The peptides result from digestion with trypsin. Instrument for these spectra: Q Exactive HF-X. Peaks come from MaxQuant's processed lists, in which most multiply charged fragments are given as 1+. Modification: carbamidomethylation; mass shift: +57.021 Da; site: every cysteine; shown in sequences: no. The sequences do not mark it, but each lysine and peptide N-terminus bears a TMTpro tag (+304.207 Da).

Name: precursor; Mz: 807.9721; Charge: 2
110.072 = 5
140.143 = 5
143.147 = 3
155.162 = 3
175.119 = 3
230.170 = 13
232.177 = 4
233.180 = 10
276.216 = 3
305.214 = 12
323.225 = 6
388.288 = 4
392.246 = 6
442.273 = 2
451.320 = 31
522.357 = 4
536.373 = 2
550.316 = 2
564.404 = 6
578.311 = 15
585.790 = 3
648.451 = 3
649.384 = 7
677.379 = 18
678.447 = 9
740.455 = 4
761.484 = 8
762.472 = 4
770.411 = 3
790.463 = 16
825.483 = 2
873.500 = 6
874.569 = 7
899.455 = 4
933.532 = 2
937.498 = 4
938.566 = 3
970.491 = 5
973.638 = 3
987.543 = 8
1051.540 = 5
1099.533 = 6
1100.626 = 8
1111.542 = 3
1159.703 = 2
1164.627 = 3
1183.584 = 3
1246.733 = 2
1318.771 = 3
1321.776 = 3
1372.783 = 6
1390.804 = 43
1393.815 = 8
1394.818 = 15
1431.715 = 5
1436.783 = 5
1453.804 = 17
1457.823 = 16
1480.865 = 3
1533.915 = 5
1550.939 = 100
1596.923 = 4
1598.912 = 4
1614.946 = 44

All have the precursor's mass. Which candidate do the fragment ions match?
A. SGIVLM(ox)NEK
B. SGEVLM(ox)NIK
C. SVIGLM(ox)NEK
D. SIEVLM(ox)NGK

Answer: B
How many b and y ions match? 3 for A, 12 for B, 3 for C and 3 for D.

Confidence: 99%
Annotation:
451.320,y1
564.404,y2
678.447,y3
825.483,y4
938.566,y5
392.246,b1
578.311,b3
677.379,b4
790.463,b5
937.498,b6
1051.540,b7
1164.627,b8
761.484,y4-CH4SO
874.569,y5-CH4SO
973.638,y6-CH4SO
1159.703,y8-CH4SO
873.500,b6-CH4SO
987.543,b7-CH4SO
1100.626,b8-CH4SO
550.316,a3
649.384,a4
762.472,a5
1614.946,precursor
305.214,whole tag